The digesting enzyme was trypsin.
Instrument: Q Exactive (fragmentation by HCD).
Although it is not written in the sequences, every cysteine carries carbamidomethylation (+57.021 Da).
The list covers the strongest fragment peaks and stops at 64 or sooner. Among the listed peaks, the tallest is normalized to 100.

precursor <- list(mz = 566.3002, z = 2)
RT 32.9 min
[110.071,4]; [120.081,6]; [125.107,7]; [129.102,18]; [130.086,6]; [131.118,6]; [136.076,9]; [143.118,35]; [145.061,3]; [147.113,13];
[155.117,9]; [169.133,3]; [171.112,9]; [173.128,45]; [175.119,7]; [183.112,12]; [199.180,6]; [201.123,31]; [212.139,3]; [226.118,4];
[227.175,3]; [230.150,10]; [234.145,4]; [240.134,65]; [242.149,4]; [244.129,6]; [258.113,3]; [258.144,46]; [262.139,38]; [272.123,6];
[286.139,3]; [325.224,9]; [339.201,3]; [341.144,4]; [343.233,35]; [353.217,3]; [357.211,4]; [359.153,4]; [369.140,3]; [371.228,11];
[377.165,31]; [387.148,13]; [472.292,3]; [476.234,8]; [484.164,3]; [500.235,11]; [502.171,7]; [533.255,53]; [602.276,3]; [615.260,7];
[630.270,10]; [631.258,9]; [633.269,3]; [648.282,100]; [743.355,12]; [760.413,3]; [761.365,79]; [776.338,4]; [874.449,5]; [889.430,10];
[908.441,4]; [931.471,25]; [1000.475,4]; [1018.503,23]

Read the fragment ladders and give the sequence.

The neutral mass is 1130.586 Da for the 2+ precursor at m/z 566.3002.

y ladder as read from the C-terminus, with water plus a proton (19.018) as the base:
y1 147.113: +128.095 = K
y2 262.139: +115.026 = D
y3 377.165: +115.026 = D
y4 476.234: +99.069 = V
y5 533.255: +57.021 = G
y6 648.282: +115.027 = possibly D
y7 761.365: +113.083 = L/I
y8 874.449: +113.084 = L/I
y9 931.471: +57.022 = G
y10 1018.503: +87.032 = S
Step from the final y ion to the whole peptide (MH+): 113.09 = L/I

b ions in order from the N-terminus, measured from a proton (1.007):
b2 201.123: +200.116 = a gap that fits L/I + S, or T + V (order open)
b3 258.144: +57.021 = G
b4 371.228: +113.084 = L/I

Putting the steps together: LSGLL<gap 115.027>GVDDK. This is not a full sequence. L = Leu or Ile.

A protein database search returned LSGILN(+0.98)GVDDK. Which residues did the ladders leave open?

115.027: N(+0.98), 115.027 by calculation
Total: 1130.582 Da calculated, 1130.586 Da from the precursor.

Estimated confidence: 0.99
Annotated peaks: 648.282 [y6], 761.365 [y7], 240.134 [b3-18], 533.255 [y5], 258.144 [b3], 173.128 [a2], 262.139 [y2], 143.118 [GI-28 internal], 343.233 [a4], 201.123 [b2], 377.165 [y3], 931.471 [y9], 1018.503 [y10], 129.102 [y1-18], 147.113 [y1], 387.148 [N(+0.98)GVD internal], 743.355 [y7-18], 183.112 [b2-18], 371.228 [b4], 630.270 [y6-18], 230.150 [a3], 631.258 [y6-17], 171.112 [GI internal], 476.234 [y4], 244.129 [y2-18], 130.086 [y1-17], 272.123 [N(+0.98)GV internal], 199.180 [IL-28 internal], 874.449 [y8], 359.153 [y3-18], 353.217 [b4-18], 145.061 [SG internal], 286.139 [LN(+0.98)G internal], 227.175 [IL internal]